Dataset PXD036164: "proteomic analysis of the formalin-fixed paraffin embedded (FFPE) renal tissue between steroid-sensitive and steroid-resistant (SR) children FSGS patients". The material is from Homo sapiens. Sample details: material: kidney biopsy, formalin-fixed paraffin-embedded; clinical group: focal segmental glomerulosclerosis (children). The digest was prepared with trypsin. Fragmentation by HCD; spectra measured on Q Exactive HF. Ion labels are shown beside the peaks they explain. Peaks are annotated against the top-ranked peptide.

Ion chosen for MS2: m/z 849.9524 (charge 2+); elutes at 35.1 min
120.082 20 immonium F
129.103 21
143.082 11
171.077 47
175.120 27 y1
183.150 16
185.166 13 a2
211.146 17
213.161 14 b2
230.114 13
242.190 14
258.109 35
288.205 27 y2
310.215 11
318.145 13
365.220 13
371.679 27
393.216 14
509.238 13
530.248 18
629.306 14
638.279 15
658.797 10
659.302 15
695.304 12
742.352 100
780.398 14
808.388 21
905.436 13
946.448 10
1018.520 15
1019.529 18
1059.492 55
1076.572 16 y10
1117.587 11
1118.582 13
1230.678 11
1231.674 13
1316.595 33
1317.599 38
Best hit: VLSEH[+57.0215]GFGPITTDIR - 0.30
Measured neutral mass: 1697.890 Da